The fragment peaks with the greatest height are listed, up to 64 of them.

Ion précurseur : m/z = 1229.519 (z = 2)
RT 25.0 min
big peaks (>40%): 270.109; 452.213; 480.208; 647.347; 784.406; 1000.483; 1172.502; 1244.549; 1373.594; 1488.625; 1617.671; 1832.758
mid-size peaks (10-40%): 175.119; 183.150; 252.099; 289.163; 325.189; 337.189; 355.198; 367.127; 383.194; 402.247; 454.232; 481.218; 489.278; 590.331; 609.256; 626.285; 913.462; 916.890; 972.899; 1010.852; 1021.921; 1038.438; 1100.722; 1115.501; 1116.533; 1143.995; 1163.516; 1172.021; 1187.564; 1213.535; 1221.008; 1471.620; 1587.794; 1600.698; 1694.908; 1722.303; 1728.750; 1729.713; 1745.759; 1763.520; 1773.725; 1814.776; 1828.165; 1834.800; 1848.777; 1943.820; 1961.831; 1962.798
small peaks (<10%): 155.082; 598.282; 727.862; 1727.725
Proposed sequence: N[Deamidated]GPLNESQEDEEDSEHGTSLNR (confidence 99%)
Modifications: deamidation on N1
Bond coverage: 19 of 21
Protein: Serine/threonine-protein kinase TAO3 (TAOK3, Q9H2K8)
Species: Homo sapiens
Order taken from the database: G2-P3, S7-Q8
What each peak is: 155.082 (internal-GP), 175.119 (y1), 252.099 (b3-18), 270.109 (b3), 289.163 (y2), 325.189 (internal-PLN), 355.198 (a4), 383.194 (b4), 402.247 (y3), 454.232 (internal-PLNE), 480.208 (b5-17), 489.278 (y4), 590.331 (y5), 598.282 (a6), 609.256 (b6-17), 626.285 (b6), 647.347 (y6), 784.406 (y7), 913.462 (y8), 916.890 (y16^2), 972.899 (y17-17^2), 1000.483 (y9), 1038.438 (y18^2), 1115.501 (y10), 1172.021 (y21^2), 1221.008 (precursor-17^2), 1244.549 (y11), 1373.594 (y12), 1471.620 (y13-17), 1488.625 (y13), 1617.671 (y14), 1727.725 (y15-18), 1814.776 (y16-18), 1832.758 (y16), 1943.820 (y17-18), 1961.831 (y17)

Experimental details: Sample organism: Homo sapiens. Sample details: clinical group: histologically normal; time: adult; material: monocytes; extract: basic reversed-phase peptide fractionation; method: basic reversed-phase fractionation, LTQ Orbitrap Elite; fraction: 06. Protease for the digest: trypsin. Fragmentation by HCD.